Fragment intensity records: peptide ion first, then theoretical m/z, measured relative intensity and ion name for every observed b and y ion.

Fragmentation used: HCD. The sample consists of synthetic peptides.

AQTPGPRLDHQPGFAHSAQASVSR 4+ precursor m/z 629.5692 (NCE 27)
175.119	3	y1
200.103	44	b2
301.151	21	b3
438.890	7	y13^3
448.251	6	y4
471.741	3	y9^2
507.260	3	y10^2
519.289	10	y5
527.262	6	y15^3
537.278	8	b10^2
570.953	6	b16^3
599.964	1	b17^3
601.307	39	b11^2
603.299	1	y17^3
609.305	6	y12^2
647.347	11	y6
649.834	1	b12^2
657.831	85	y13^2
666.329	4	b19^3
687.684	3	y19^3
690.008	1	b20^3
706.691	4	y20^3
718.384	10	y7
739.042	100	y21^3
751.879	1	b14^2
772.725	71	y22^3
787.397	4	b15^2
790.390	4	y15^2
805.416	11	y8
936.490	3	b9
942.475	4	y9
1073.549	8	b10
1201.607	3	b11
1314.655	4	y13

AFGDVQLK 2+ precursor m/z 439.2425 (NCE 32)
147.113	13	y1
219.113	14	b2
260.197	21	y2
276.134	2	b3
388.255	8	y3
403.724	6	y7^2
487.324	22	y4
602.351	9	y5
659.372	100	y6
806.441	8	y7

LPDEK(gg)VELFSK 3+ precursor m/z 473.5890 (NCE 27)
147.113	6	y1
211.144	5	b2
234.145	20	y2
247.652	2	y4^2
326.171	3	b3
349.179	6	b5^2
361.708	2	y6^2
381.213	24	y3
398.714	4	b6^2
455.214	2	b4
463.235	4	b7^2
482.777	3	y7^2
494.297	32	y4
519.777	1	b8^2
547.298	1	y8^2
604.812	6	y9^2
623.340	48	y5
653.338	100	y10^2
697.352	8	b5
722.408	17	y6
796.420	4	b6
925.463	5	b7
964.546	2	y7
1093.589	1	y8
1208.616	2	y9

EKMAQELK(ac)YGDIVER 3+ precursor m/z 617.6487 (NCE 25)
175.119	4	y1
258.145	2	b2
258.661	2	y4^2
304.162	6	y2
359.165	1	b6^2
389.185	2	b3
403.230	18	y3
426.217	14	y7^2
500.760	17	b8^2
511.269	16	y8^2
516.314	17	y4
567.811	6	y9^2
582.292	4	b9^2
588.281	4	b5
610.803	1	b10^2
631.341	19	y5
632.333	4	y10^2
668.316	4	b11^2
688.362	83	y6
696.362	1	y11^2
717.324	10	b6
797.401	1	y13^2
830.408	15	b7
851.426	100	y7
1000.513	16	b8
1021.531	17	y8
1134.615	2	y9
1163.577	1	b9
1335.625	2	b11

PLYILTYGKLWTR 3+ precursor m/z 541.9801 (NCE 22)
211.144	22	b2
374.207	6	b3
462.246	6	y3
487.292	3	b4
512.782	6	y8^2
569.324	12	y9^2
575.330	5	y4
600.376	2	b5
625.866	16	y10^2
701.423	2	b6
707.398	100	y11^2
760.446	2	y6
763.940	25	y12^2
1024.557	2	y8

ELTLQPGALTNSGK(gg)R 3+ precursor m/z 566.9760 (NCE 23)
243.134	5	b2
338.180	1	y5^2
344.182	3	b3
388.704	3	y6^2
445.246	2	y7^2
457.266	1	b4
474.278	3	y3
509.275	2	y9^2
557.802	100	y10^2
561.310	10	y4
585.324	3	b5
621.831	17	y11^2
675.353	5	y5
678.373	6	y12^2
728.897	14	y13^2
776.401	5	y6
810.436	2	b8
889.485	1	y7
1114.596	3	y10

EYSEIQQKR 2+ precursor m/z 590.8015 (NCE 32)
175.119	26	y1
280.169	1	y4^2
293.113	20	b2
303.214	16	y2
336.711	14	y5^2
380.145	7	b3
401.233	10	y6^2
431.272	30	y3
444.749	60	y7^2
509.188	8	b4
526.280	29	y8^2
559.331	78	y4
622.272	2	b5
672.415	57	y5
801.458	30	y6
888.490	100	y7
1006.484	1	b8
1051.553	3	y8

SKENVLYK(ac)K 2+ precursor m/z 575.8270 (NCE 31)
147.113	28	y1
216.134	65	b2
230.114	1	b4^2
317.218	92	y2
345.177	36	b3
459.220	9	b4
480.282	86	y3
532.311	31	y8^2
558.288	23	b5
593.366	79	y4
671.372	17	b6
692.434	29	y5
806.477	53	y6
834.436	16	b7
935.520	100	y7
1004.541	10	b8

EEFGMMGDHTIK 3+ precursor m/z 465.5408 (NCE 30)
147.113	29	y1
249.655	5	y4^2
259.092	11	b2
260.197	9	y2
335.680	15	y6^2
361.245	12	y3
401.200	65	y7^2
466.720	26	y8^2
495.231	52	y9^2
498.303	20	y4
568.765	16	y10^2
613.330	8	y5
670.352	100	y6
801.392	92	y7
932.433	11	y8
989.454	19	y9

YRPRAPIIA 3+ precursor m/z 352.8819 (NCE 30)
203.139	6	y2
287.166	11	b4^2
320.172	5	b2
322.685	18	b5^2
371.211	37	b6^2
427.753	100	b7^2
484.295	8	b8^2
573.326	2	b4
741.415	3	b6
854.500	7	b7

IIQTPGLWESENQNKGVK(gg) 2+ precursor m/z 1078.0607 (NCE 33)
227.175	38	b2
355.234	78	b3
456.282	33	b4
545.341	28	y4
610.356	6	b6
659.383	40	y5
723.440	7	b7
787.442	19	y6
801.897	6	y13^2
850.424	86	y14^2
900.947	18	y15^2
901.485	56	y7
1030.528	22	y8
1117.560	92	y9
1246.602	76	y10
1432.682	84	y11
1545.766	8	y12
1602.787	21	y13
1699.840	100	y14

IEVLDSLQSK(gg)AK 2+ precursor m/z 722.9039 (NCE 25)
147.113	11	y1
218.150	8	y2
243.134	92	b2
342.202	68	b3
438.251	1	y7^2
455.286	12	b4
460.288	9	y3
495.764	3	y8^2
547.320	29	y4
552.306	13	y9^2
570.313	12	b5
601.841	54	y10^2
657.345	16	b6
666.362	27	y11^2
675.378	34	y5
770.429	6	b7
788.462	21	y6
875.495	46	y7
898.488	6	b8
985.520	4	b9
990.521	100	y8
1103.605	73	y9
1202.674	44	y10
1227.658	2	b10
1298.695	5	b11
1331.717	3	y11

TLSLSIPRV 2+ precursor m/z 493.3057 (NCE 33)
215.139	22	b2
302.171	7	b3
371.240	14	y3
484.324	7	y4
571.356	41	y5
684.440	17	y6
771.472	100	y7
884.556	1	y8

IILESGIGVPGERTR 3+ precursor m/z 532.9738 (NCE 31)
175.119	1	y1
227.175	22	b2
340.259	2	b3
358.196	4	y6^2
432.268	1	y3
436.241	5	y8^2
492.783	2	y9^2
521.294	9	y10^2
564.810	35	y11^2
629.331	31	y12^2
685.873	100	y13^2
715.385	4	y6
742.415	11	y14^2